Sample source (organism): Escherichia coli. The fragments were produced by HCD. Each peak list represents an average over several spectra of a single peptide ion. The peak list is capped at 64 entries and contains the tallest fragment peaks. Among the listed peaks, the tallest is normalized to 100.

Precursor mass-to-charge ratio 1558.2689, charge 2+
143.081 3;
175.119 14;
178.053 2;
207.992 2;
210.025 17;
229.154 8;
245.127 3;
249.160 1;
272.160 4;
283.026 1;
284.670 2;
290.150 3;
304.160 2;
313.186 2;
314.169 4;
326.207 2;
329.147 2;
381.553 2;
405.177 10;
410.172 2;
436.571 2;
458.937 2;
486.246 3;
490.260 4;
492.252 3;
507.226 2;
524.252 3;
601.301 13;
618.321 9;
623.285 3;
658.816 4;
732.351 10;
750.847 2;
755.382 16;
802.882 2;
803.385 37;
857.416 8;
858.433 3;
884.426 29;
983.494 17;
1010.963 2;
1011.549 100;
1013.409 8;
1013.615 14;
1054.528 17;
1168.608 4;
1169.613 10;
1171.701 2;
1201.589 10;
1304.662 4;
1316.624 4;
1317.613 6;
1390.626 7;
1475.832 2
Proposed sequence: M[Oxidation]SEFITVARPYAKAAFDFAVEHQSVER
Confidence in the match: highly likely, 90%
PTMs: oxidation on M1
Calculated mass: 3114.5233 Da
Share of listed intensity explained: 45%
From protein: ATP synthase subunit delta (atpH, P0ABA4)
Position in protein: 1-27
What each peak is: int(AA) at 143.081, y1 at 175.119, int(TVA) at 272.160, int(AAF) at 290.150, y2 at 304.160, int(AAFD) at 405.177, int(FDF) at 410.172, y4 at 490.260, y5-NH3 at 601.301, y5 at 618.321, y6 at 755.382, y14++ at 803.385, y15-H2O++ at 858.433, y7 at 884.426, y8 at 983.494, y9 at 1054.528, y10 at 1201.589, y11 at 1316.624, y11 isotope at 1317.613